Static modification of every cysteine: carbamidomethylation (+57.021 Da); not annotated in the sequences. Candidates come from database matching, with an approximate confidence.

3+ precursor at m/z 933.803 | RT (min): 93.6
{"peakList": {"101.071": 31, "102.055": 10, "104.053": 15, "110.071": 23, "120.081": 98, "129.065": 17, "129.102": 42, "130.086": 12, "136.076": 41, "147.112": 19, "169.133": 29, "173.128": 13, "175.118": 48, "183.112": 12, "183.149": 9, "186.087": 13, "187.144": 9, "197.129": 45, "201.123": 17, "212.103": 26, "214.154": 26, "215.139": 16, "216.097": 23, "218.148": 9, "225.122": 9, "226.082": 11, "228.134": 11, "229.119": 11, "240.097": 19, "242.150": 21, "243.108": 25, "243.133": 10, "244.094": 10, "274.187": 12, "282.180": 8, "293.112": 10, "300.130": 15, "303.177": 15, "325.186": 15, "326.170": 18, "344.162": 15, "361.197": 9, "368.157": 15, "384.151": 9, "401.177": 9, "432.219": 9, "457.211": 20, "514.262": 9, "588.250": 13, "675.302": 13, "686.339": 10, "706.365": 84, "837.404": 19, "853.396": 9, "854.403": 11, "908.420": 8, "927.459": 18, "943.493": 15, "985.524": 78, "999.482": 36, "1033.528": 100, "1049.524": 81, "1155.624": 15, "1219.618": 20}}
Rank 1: QLTMMVAFTTITNQGLPVM[Oxidation]PTFWR
Probability: 0.90
Modifications: oxidation on M19
Share of listed intensity explained: 46%
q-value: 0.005
Source protein: Myb-binding protein 1A (Mybbp1a, Q7TPV4)
Position in protein: 368-391
Organism: Mus musculus
Precursor neutral mass: 2798.387 Da
Stretches of unproven order: Q1-L2, T3-Q14, G15-L16, P17-V18, P20-F22
Peak identities:
175.118,y1 +R
361.197,y2 +W
706.365,y5 +PTF
853.396,y6 +M[Oxidation]
1049.524,y8 +PV
1219.618,y10 +GL
242.150,b2 +QL
985.524,y8-CH4SO
1155.624,y10-CH4SO
225.122,b2-NH3
325.186,b3-H2O
326.170,b3-NH3
457.211,b4-NH3
588.250,b5-NH3
686.339,b6-H2O
101.071,a1
214.154,a2
300.130,internal NQG
344.162,internal PVM[Oxidation]
401.177,internal TNQG
104.053,immonium M
120.081,immonium F

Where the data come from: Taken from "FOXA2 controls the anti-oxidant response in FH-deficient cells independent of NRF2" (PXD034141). Origin (species): Mus musculus. Sample conditions: strain: Fh1-/- clone 1 cell line; material: cells; genotype: Fh1 knockout; time: 48 hours culture; extract: RIME immunoprecipitation, on-bead tryptic digest. For digestion, trypsin was used. Data were collected with HCD fragmentation on Q Exactive HF.